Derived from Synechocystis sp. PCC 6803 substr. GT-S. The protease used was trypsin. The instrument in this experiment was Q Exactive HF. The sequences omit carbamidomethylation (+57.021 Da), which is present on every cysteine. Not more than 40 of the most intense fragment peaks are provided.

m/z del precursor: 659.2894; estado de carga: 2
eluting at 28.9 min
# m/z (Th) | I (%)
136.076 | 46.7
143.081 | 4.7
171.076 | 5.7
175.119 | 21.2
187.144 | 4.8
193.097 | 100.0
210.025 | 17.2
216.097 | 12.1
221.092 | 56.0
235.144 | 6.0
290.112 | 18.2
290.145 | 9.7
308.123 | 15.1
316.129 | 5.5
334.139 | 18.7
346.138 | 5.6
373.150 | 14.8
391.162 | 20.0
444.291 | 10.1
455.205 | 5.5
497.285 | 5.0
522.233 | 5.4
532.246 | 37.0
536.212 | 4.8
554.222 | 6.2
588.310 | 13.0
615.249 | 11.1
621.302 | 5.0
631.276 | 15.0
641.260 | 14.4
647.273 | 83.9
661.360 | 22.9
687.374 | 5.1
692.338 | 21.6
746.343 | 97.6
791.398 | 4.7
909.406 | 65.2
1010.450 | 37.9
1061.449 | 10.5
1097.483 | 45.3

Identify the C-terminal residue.
Arginine, i.e. R.

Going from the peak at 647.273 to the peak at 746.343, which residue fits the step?
Observed 99.070, residue mass 99.068, matched to valine (V).

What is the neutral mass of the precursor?
The calculation (m/z − 1.00728) × 2 returns 1316.564 Da.

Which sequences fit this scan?
GYSTYVDNQDR, 0.99

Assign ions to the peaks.
immonium Y	136.08
y1	175.12
a2	193.10
b2	221.09
b3-H2O	290.11
y2	290.15
b3	308.12
b4-H2O	391.16
y7(2+)	455.21
y4	532.25
b5-H2O	554.22
y5	647.27
y6	746.34
y7	909.41
y8	1010.45
y9	1097.48

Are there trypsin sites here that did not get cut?
No, none.

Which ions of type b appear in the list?
b2 and b3.